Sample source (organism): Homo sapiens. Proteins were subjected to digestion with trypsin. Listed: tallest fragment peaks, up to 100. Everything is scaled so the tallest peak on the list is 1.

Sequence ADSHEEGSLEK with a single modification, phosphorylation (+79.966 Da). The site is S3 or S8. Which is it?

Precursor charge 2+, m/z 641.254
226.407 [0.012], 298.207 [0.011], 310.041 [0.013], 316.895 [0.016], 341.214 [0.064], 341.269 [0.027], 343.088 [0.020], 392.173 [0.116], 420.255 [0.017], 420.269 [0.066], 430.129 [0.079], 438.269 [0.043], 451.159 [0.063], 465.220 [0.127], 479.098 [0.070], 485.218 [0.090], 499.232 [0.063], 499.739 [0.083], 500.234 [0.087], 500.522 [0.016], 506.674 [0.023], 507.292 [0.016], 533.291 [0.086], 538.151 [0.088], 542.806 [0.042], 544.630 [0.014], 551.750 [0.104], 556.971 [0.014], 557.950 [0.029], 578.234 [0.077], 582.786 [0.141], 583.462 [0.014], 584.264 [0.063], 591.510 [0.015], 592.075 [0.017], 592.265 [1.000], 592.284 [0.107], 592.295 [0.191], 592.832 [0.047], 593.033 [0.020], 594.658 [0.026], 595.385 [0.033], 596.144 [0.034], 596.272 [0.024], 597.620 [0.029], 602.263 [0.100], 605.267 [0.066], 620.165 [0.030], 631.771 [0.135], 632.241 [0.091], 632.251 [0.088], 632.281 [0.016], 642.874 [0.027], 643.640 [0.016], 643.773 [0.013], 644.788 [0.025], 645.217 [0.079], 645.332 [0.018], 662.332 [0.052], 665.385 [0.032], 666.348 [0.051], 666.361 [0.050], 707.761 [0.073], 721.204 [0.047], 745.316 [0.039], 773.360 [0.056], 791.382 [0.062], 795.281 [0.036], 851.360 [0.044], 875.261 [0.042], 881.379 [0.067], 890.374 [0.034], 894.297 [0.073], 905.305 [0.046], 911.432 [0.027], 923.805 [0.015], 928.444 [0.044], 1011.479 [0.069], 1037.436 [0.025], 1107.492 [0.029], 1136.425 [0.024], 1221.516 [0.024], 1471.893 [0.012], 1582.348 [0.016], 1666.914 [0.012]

The ion evidence from y5 at 533.291, y6 at 662.332 and y7 at 791.382 matches a modified S3 and not a modification on S8. Answer: S3 (ADS(ph)HEEGSLEK).

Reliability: firm, 99%
Peak identities: 592.27 precursor-H3PO4++, 632.25 precursor-H2O++, 533.29 y5, 499.23 y9-H3PO4++, 791.38 y7, 773.36 y7-H2O, 662.33 y6, 928.44 y8, 875.26 b8-H2O, 795.28 b8-H3PO4, 620.17 b5, 1037.44 b10-H3PO4